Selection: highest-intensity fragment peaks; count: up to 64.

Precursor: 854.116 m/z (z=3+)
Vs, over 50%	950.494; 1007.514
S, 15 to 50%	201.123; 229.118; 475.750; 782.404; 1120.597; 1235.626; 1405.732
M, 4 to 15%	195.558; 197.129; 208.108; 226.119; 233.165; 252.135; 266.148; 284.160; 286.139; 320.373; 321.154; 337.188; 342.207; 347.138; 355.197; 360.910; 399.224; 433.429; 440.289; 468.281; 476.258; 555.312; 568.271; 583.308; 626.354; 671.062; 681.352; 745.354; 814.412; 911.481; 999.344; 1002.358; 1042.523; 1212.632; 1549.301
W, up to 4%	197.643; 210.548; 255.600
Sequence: VEPVSAISAGMIGLDIGPATIETYR
Confidence: confident
Formula: C113H186N28O37S | Calculated mass: 2559.3254 Da | Explained intensity: 80% | Cleavages seen: 13 of 24 | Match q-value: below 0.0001 | Protein: Phosphoglycerate kinase (pgk, Q8KAE1) | Residues: 282-306 | Measured neutral mass: 2559.326 Da | Order not shown by the fragments: V1-E2, P3-A6, I7-G10, P18-A19, E22-R25
Annotation:
| m/z | ion |
|---|---|
| 568.271 | y4 |
| 681.352 | y5 |
| 782.404 | y6 |
| 950.494 | y8 |
| 475.750 | y8++ |
| 1007.514 | y9 |
| 1120.597 | y10 |
| 1235.626 | y11 |
| 1405.732 | y13 |
| 229.118 | b2 |
| 583.308 | b6 |
| 911.481 | b10 |
| 1042.523 | b11 |
| 1212.632 | b13 |
| 321.154 | y2-NH3 |
| 201.123 | a2 |
| 555.312 | a6 |
| 197.129 | internal-PV |
| 226.119 | internal-GPA |
| 266.148 | internal-PVS-H2O |
| 284.160 | internal-PVS |
| 286.139 | internal-GLD |
| 347.138 | internal-SAGM |
| 355.197 | internal-PVSA |
| 399.224 | internal-IGLD |
| 468.281 | internal-PVSAI |

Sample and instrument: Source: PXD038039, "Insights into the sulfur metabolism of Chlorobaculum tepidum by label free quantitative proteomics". Sampled organism(s): Chlorobaculum tepidum TLS. The sample: material: whole cell lysate; time: 20 hours post incubation. The protease here was trypsin. Fragmentation used: HCD.